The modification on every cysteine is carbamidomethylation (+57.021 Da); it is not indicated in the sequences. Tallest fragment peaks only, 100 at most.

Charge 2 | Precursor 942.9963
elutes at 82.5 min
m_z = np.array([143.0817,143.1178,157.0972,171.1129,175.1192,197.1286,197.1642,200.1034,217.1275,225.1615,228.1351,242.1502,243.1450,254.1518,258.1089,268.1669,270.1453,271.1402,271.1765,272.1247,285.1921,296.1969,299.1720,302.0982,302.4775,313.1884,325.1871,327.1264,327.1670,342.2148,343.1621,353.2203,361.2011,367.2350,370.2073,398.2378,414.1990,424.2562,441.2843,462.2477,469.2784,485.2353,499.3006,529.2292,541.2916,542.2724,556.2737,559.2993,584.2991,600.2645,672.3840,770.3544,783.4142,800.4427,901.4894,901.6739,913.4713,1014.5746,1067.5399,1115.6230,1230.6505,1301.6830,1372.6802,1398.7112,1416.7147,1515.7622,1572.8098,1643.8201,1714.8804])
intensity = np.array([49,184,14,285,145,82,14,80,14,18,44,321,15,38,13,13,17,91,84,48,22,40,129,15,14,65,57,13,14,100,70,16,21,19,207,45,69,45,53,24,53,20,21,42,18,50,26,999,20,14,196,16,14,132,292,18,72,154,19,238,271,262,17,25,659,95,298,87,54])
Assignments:
175.1192 → y1 +R
361.2011 → y2 +W
462.2477 → y3 +T
559.2993 → y4 +P
672.3840 → y5 +I
800.4427 → y6 +Q
901.4894 → y7 +T
1014.5746 → y8 +L
1115.6230 → y9 +T
1230.6505 → y10 +D
1301.6830 → y11 +A
1416.7147 → y12 +D
1572.8098 → y14 +GV
1714.8804 → y16 +AA
171.1129 → b2 +AV
242.1502 → b3 +A
313.1884 → b4 +A
370.2073 → b5 +G
469.2784 → b6 +V
584.2991 → b7 +D
541.2916 → y4-H2O
542.2724 → y4-NH3
783.4142 → y6-NH3
1398.7112 → y12-H2O
1067.5399 → b12-H2O
143.1178 → a2
285.1921 → a4
342.2148 → a5
441.2843 → a6
143.0817 → int AA
157.0972 → int GV
200.1034 → int AAG
228.1351 → int AGV
272.1247 → int GVD
299.1720 → int VAAG
302.0982 → int DAD
343.1621 → int AGVD
Candidate: AVAAGVDADTLTQIPTWR - confident, 99%
Explained intensity: 83% | Bonds covered: 16 of 17 | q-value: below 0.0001 | Precursor neutral mass: 1883.978 Da | Order not shown by the fragments: A1-V2

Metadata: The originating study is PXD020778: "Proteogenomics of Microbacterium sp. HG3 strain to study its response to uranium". The sample under study is from Microbacterium sp. Conditions of this sample: strain: HG3. Digestion protease: trypsin. MS used: Q Exactive HF.